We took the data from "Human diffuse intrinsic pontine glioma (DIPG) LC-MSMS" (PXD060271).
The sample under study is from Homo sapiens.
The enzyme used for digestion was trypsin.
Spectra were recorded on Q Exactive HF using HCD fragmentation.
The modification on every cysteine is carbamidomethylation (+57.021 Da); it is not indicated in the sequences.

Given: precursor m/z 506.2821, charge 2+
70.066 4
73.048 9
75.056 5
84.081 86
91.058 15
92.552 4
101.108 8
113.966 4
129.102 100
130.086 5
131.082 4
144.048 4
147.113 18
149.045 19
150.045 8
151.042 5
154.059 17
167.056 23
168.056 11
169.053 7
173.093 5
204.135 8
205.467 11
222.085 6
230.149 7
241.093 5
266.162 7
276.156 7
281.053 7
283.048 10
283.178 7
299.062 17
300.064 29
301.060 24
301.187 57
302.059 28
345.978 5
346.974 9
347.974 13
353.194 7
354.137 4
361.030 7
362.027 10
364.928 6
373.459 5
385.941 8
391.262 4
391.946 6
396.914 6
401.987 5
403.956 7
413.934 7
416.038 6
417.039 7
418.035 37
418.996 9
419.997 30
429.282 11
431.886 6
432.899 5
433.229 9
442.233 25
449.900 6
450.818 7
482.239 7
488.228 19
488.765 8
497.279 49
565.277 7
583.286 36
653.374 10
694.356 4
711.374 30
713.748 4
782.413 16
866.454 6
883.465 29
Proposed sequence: KTESHKPGK (0.99)
Monoisotopic mass: 1010.5509 Da; Matched intensity: 50%; Backbone bonds with an ion: 7 of 8; Source protein: Histone H2A type 2-B (H2AC21, Q8IUE6); Taxon: Homo sapiens; Residues the ladder does not order: S4-H5
Labelled peaks: y(1) +K = 147.11; y(2) +G = 204.14; y(3) +P = 301.19; y(4) +K = 429.28; y(6) +SH = 653.37; y(7) +E = 782.41; y(8) +T = 883.47; y(8)(2+) = 442.23; b(2) +KT = 230.15; b(5) +ESH = 583.29; b(6) +K = 711.37; b(8)(2+) +PG = 433.23; y(1)-H2O = 129.10; y(1)-NH3 = 130.09; y(3)-H2O = 283.18; b(5)-H2O = 565.28; b(6)-NH3 = 694.36; a(1) = 101.11; prec-H2O(2+) = 497.28; internal SHK = 353.19; internal ESHK = 482.24; imm P = 70.07; imm K-NH3 = 84.08